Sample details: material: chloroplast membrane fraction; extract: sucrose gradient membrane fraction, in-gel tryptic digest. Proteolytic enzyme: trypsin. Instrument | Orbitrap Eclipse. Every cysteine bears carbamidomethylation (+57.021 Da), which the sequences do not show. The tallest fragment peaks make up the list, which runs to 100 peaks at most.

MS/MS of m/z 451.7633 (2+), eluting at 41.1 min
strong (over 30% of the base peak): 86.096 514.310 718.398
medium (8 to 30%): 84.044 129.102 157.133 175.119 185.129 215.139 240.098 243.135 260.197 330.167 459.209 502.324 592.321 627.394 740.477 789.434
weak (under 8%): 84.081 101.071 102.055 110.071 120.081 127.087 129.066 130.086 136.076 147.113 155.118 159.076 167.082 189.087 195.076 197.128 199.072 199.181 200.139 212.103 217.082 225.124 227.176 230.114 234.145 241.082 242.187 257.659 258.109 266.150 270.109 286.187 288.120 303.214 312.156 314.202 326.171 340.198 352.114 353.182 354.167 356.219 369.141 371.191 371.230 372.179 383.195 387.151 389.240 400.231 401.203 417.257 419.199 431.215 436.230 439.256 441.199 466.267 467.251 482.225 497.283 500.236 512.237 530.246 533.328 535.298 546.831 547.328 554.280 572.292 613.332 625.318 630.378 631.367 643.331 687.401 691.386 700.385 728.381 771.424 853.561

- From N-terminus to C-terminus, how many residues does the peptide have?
  8 residues.

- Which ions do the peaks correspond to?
  86.10: imm. L/I
718.40: y6+
157.13: a2+
789.43: y7+
260.20: y2+
215.14: internal EL-CO
243.14: internal EL
459.21: internal SELE
185.13: b2+
502.32: y4+
129.10: y1-H2O+
84.04: imm. E-H2O
330.17: internal SEL
147.11: y1+
217.08: internal SE
84.08: imm. K-NH3
389.24: y3+
771.42: y7-H2O+
371.23: y3-H2O+
130.09: y1-NH3+
102.06: imm. E
354.17: internal ELE-H2O
631.37: y5+
189.09: internal SE-CO
270.11: internal ASE-H2O
356.22: internal LEL
401.20: b4+
625.32: b6-H2O+
242.19: y2-H2O+
372.18: internal ELE
288.12: internal ASE
312.16: internal SEL-H2O
225.12: internal EL-H2O
383.20: b4-H2O+
199.07: internal SE-H2O
643.33: b6+
159.08: internal AS
700.39: y6-H2O+

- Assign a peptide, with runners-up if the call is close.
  {"LASELELK": "99%"}

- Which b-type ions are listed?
  b2, b4 and b6.